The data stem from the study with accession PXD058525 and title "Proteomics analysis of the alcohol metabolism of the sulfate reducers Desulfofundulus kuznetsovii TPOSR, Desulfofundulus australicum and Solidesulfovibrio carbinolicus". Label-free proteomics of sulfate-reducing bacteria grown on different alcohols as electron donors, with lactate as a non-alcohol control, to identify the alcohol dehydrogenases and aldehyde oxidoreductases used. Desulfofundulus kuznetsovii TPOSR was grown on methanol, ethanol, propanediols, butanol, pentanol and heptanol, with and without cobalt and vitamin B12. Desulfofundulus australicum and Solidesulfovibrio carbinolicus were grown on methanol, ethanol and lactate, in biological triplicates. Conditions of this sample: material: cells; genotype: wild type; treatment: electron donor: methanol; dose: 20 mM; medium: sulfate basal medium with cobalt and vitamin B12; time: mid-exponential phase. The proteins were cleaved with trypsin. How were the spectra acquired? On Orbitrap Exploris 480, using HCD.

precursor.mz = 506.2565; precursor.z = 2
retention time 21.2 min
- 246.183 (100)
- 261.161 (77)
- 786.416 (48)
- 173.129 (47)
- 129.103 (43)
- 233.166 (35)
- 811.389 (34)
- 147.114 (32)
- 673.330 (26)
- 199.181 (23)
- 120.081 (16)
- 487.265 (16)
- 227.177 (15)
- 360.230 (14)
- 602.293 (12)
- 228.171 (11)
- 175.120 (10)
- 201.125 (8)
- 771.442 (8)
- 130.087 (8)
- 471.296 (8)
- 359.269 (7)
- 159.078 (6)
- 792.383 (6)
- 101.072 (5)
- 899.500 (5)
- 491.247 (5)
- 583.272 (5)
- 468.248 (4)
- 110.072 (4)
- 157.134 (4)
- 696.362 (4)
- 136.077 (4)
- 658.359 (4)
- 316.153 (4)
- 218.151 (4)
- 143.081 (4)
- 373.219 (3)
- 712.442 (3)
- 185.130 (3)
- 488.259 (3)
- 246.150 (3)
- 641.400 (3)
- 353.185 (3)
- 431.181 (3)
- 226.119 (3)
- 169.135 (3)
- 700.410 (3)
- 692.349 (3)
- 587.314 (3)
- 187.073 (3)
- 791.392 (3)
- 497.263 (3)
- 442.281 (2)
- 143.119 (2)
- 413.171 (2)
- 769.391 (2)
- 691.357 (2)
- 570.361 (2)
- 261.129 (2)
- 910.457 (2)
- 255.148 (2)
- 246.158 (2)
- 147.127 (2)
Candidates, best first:
* TVDLDSYAK: high
Mods: none
Calculated monoisotopic mass: 1010.4920 Da
Mass error: +6.3 ppm
Explained intensity: 27%
Bond coverage: 7 of 8
Protein match: cysteine synthase (C3Y92_06805, A0A4P6HZV0)
Observed mass: 1010.498 Da
Order not shown by the fragments: S6-Y7
Fragment assignments: 129.103 = y1-H2O; 130.087 = y1-NH3; 136.077 = immonium Y; 147.114 = y1; 173.129 = a2; 201.125 = b2; 218.151 = y2; 316.153 = b3; 431.181 = internal-DLDS; 468.248 = y4; 583.272 = y5; 696.362 = y6; 811.389 = y7; 910.457 = y8
Apparently also in the isolation window: LLLADNPTR, charge 2, m/z 506.80; its peaks: 175.120 = y1; 227.177 = b2; 373.219 = y3; 487.265 = y4; 602.293 = y5; 673.330 = y6; 786.416 = y7; 899.500 = y8